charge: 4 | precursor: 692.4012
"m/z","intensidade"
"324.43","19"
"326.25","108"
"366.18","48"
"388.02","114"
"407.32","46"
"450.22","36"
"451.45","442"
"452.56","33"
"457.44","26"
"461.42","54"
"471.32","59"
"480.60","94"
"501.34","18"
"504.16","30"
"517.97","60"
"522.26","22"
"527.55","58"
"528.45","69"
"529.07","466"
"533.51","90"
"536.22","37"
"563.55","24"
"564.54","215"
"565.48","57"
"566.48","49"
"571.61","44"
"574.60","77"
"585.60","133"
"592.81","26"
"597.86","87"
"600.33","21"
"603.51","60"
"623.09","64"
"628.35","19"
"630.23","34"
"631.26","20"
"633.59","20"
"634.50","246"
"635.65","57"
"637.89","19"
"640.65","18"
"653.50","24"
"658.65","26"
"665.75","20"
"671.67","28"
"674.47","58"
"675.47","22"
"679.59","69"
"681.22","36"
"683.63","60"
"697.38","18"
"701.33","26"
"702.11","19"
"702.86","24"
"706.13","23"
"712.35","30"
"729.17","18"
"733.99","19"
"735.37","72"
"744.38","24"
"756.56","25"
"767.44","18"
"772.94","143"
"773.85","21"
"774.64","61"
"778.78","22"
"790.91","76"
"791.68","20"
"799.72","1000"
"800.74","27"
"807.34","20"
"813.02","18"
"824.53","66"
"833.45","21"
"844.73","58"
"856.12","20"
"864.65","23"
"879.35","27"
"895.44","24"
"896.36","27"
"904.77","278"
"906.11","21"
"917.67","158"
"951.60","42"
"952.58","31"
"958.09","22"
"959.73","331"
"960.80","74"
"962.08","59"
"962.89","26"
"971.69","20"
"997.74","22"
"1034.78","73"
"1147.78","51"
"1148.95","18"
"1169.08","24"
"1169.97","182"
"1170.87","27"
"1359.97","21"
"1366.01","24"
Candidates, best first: {"(tmtpro)-SELPLDPLPVPTEEGNPLLK(tmtpro)": "very likely"}
Calculated mass: 2765.5712 Da | Precursor error: +1.6 ppm | Explained intensity: 55% | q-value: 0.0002 | Species: Homo sapiens | Order not shown by the fragments: S1-L3, P4-L5, P9-V10, P11-N16, P17-L18
Peak labels:
| m/z | ion |
|---|---|
| 799.72 | y12^2+ |
| 529.07 | b7^2+ |
| 451.45 | y1 |
| 959.73 | b6 |
| 904.77 | y14^2+ |
| 634.50 | b3 |
| 564.54 | y2 |
| 1169.97 | b8 |
| 585.60 | b8^2+ |
| 388.02 | y4^2+ |
| 480.60 | b6^2+ |
| 960.80 | b6 M+1 |
| 774.64 | y4 |
| 844.73 | b5 |
| 635.65 | b3 M+1 |
| 565.48 | y2 M+1 |
| 452.56 | y1 M+1 |
| 1170.87 | b8 M+1 |
| 1366.01 | b10 |

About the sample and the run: The sample comes from Homo sapiens. Recorded for this sample: strain: Ramos; material: cells. The digestion used trypsin. Fragmentation by CID. Fragment tolerance: 0.5 m/z.